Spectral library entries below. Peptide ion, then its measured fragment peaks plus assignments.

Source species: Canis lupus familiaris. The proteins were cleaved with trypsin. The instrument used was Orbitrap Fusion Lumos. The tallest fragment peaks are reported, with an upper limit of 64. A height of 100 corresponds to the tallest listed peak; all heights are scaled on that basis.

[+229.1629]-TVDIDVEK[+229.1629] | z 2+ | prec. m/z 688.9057
101.369=4 | 101.661=5 | 110.071=9 | 112.598=6 | 115.099=5
122.759=5 | 123.034=5 | 137.690=5 | 146.290=6 | 156.844=6
173.150=11 | 175.119=9 | 186.153=7 | 190.433=6 | 226.834=7
230.170=100 (whole tag) | 303.223=12 (a1) | 331.218=30 (b1) | 371.015=7 | 376.276=41 (y1)
397.503=9 | 402.291=10 (a2) | 430.286=16 (b2) | 505.319=20 (y2) | 545.314=85 (b3)
604.388=39 (y3) | 658.398=14 (b4) | 679.903=22 (p-H2O++) | 719.413=25 (y4) | 773.427=58 (b5)
832.502=34 (y5) | 872.496=19 (b6) | 881.140=9 | 947.529=17 (y6) | 1001.539=22 (b7)
1019.548=12 | 1046.594=21 (y7) | 1186.656=9 | 1204.667=12 | 1218.681=17
1221.693=40
ID confidence: 99%